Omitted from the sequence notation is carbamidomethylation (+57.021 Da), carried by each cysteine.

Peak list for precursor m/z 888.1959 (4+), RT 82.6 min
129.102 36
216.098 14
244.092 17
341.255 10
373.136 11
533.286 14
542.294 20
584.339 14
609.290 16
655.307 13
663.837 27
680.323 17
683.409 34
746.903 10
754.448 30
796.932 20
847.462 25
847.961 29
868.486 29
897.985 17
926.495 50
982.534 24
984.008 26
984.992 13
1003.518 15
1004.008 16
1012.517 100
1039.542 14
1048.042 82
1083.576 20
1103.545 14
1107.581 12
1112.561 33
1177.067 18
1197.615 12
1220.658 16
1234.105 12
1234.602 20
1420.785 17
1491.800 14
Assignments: y5 at 609.29, y6 at 680.32, y10 at 1107.58, y11 at 1220.66, y13 at 1420.79, y14 at 1491.80, y15^2 at 796.93, y16^2 at 847.46, y17^2 at 897.99, y18^2 at 926.50, y19^2 at 984.01, y20^2 at 1012.52, y21^2 at 1048.04, y22^2 at 1112.56, y23^2 at 1177.07, y24^2 at 1234.11, y32^3 at 1103.55, b3 at 341.26, b5 at 584.34, b6 at 683.41, b7 at 754.45, b8 at 868.49, b9 at 982.53, b10 at 1083.58, b10^2 at 542.29, b11 at 1197.62, b12^2 at 663.84, y20-H2O^2 at 1003.52, y20-NH3^2 at 1004.01, b10-H2O^2 at 533.29, int NT at 216.10, int QD at 244.09, int NEE at 373.14, y16^2 13C at 847.96, y24^2 13C at 1234.60
Match: KLVQDVANNTNEEAGDGTTTATVLARSIAKEGFE
Match confidence: 99%
Runners-up: none found
PTMs: none | Molecular formula: C149H245N43O57 | Calculated monoisotopic mass: 3548.7594 Da | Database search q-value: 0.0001 | Organism: Homo sapiens | Stretches of unproven order: K1-L2, Q4-D5, T22-V23, A25-I28, K30-E34

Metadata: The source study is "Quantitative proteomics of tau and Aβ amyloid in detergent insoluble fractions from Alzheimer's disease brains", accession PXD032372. Species sampled: Homo sapiens. Sample conditions: material: frontal cortex; clinical group: Alzheimer's disease. Proteins were digested with Lys-N. Fragment spectra were generated by HCD and measured on Orbitrap Eclipse.